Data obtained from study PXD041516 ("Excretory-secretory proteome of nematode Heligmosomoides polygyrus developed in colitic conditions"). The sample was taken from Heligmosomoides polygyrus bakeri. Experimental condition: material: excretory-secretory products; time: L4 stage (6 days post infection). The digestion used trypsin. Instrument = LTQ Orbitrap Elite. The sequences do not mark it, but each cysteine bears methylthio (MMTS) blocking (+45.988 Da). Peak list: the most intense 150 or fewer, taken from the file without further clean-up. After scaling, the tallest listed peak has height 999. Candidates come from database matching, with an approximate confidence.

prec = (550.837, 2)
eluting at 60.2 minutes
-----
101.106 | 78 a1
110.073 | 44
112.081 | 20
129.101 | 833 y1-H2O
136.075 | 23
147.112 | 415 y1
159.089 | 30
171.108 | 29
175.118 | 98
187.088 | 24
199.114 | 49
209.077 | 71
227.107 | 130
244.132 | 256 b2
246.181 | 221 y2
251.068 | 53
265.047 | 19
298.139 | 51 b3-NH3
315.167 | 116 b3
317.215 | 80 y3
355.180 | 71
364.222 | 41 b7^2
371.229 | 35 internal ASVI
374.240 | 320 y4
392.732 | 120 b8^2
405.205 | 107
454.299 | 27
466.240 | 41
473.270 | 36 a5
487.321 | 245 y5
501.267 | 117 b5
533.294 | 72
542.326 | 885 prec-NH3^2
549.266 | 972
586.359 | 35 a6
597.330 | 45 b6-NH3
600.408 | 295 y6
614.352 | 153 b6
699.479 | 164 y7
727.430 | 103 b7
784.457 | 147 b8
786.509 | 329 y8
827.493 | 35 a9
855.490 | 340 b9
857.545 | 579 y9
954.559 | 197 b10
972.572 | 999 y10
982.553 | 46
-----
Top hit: KDASVIIGAVK (very high, 99%)
Chemical formula: C49H89N13O15
Monoisotopic mass: 1099.6601 Da
Matched intensity: 79%
Residues whose order the peaks leave open: none